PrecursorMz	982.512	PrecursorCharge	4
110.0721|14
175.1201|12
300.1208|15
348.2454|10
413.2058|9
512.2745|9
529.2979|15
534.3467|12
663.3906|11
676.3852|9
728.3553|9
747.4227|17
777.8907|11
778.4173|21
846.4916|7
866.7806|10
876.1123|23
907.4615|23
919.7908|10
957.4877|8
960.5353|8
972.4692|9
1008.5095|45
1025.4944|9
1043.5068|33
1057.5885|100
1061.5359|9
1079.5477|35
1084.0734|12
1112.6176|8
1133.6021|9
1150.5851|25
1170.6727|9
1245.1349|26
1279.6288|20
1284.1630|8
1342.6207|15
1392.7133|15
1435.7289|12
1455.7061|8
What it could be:
1) TSDPVRPVFLTFDGEVAEGRPFAHMIPNVAMVSALR, probability 0.90
Mods: none | Chemical formula: C176H276N48O50S2 | Intensity explained: 51% | Backbone bonds with an ion: 13 of 35 | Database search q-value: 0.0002 | Measured neutral mass: 3926.019 Da
Interpreted peaks:
1057.5885  y10
1245.1349  b23^2+
907.4615  b17-H2O^2+
876.1123  b24^3+
747.4227  y7
300.1208  int SDP
529.2979  y10^2+
110.0721  imm(H)
1435.7289  b26^2+
175.1201  y1
1084.0734  y20^2+
919.7908  b25^3+
1170.6727  y11
676.3852  y6
1133.6021  y21^2+
960.5353  y9
957.4877  b26^3+
1284.1630  y24^2+
1112.6176  b10
846.4916  y8

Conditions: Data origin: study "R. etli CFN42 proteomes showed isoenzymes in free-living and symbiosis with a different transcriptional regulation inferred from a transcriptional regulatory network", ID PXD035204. Species of origin: Rhizobium etli CFN 42. Sample details: strain: CFN42; material: bacteroids from root nodules; setting: symbiosis with Phaseolus vulgaris; time: 18 days post-inoculation. enzyme=trypsin. MS instrument: LTQ | fragmentation: HCD.